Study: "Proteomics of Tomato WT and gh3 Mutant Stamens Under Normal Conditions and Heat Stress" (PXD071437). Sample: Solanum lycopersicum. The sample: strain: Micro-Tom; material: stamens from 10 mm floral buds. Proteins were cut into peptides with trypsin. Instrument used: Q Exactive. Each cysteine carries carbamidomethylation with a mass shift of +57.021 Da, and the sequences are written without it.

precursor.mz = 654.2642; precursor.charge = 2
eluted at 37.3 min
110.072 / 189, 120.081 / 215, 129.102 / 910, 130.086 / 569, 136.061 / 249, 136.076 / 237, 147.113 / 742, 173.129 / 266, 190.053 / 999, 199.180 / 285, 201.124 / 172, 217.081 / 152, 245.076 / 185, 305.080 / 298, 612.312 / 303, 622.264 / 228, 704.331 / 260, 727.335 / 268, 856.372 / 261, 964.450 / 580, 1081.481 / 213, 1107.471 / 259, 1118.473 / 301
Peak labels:
147.11: y1
612.31: y5
727.34: y6
856.37: y7
1118.47: y9
190.05: b1
305.08: b2
129.10: y1-H2O
130.09: y1-NH3
622.26: precursor-CH4SO++
217.08: internal ED-CO
245.08: internal ED
110.07: Imm-H
120.08: Imm-F
Best match: [+42.0106]-M[+15.9949]DFEDHDNVK
Est. probability: 0.99
Modifications: acetylation on the N-terminus and oxidation on M1 | Molecular formula: C54H78N14O22S | Mass error: +0.2 ppm | Explained intensity: 69% | Cleavages seen: 6 of 9 | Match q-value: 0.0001 | Protein: DNA-binding protein S1FA2 (LOC101251808, A0A3Q7ISD5) | Measured neutral mass: 1306.514 Da